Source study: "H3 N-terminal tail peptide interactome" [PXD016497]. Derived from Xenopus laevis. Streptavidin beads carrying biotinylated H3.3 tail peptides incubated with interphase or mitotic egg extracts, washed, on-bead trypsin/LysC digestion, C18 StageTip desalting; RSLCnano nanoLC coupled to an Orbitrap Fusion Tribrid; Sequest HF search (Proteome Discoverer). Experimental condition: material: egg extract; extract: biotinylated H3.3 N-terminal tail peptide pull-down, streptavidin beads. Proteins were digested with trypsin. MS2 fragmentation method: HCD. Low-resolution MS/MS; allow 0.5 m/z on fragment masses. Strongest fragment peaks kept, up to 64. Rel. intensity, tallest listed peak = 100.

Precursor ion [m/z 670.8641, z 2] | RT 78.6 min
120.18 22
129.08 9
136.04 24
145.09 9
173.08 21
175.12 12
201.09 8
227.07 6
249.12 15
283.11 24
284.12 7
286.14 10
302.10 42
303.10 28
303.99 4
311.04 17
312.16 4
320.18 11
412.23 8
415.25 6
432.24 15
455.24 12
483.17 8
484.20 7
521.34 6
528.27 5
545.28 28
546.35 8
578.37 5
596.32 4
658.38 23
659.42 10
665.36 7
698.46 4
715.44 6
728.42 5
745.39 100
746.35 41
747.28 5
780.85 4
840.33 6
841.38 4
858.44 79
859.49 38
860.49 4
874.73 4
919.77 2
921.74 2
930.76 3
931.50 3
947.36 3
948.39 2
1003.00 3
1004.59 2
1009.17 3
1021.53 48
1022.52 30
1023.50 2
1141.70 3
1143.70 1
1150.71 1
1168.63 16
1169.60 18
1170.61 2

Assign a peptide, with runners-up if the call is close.
ATFYLSILEQR (high, 99%)

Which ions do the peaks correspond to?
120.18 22 imm F
129.08 9 none
136.04 24 imm Y
145.09 9 a2
173.08 21 b2
175.12 12 y1
201.09 8 none
227.07 6 none
249.12 15 none
283.11 24 none
284.12 7 none
286.14 10 y2-NH3
302.10 42 b3-H2O
303.10 28 none
303.99 4 none
311.04 17 none
312.16 4 none
320.18 11 b3
412.23 8 none
415.25 6 y3-NH3
432.24 15 y3
455.24 12 a4
483.17 8 b4
484.20 7 none
521.34 6 none
528.27 5 y4-NH3
545.28 28 y4
546.35 8 y4 M+1
578.37 5 b5-H2O
596.32 4 b5
658.38 23 y5
659.42 10 y5 M+1
665.36 7 b6-H2O
698.46 4 none
715.44 6 none
728.42 5 y6-NH3
745.39 100 y6
746.35 41 y6 M+1
747.28 5 none
780.85 4 none
840.33 6 none
841.38 4 none
858.44 79 y7
859.49 38 y7 M+1
860.49 4 none
874.73 4 none
919.77 2 none
921.74 2 none
930.76 3 none
931.50 3 none
947.36 3 none
948.39 2 none
1003.00 3 none
1004.59 2 y8-NH3
1009.17 3 none
1021.53 48 y8
1022.52 30 y8 M+1
1023.50 2 none
1141.70 3 none
1143.70 1 none
1150.71 1 y9-H2O
1168.63 16 y9
1169.60 18 none
1170.61 2 none

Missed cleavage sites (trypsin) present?
None.

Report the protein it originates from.
Coatomer subunit gamma (copg1.S, A0A974HM99), residues 528 to 538.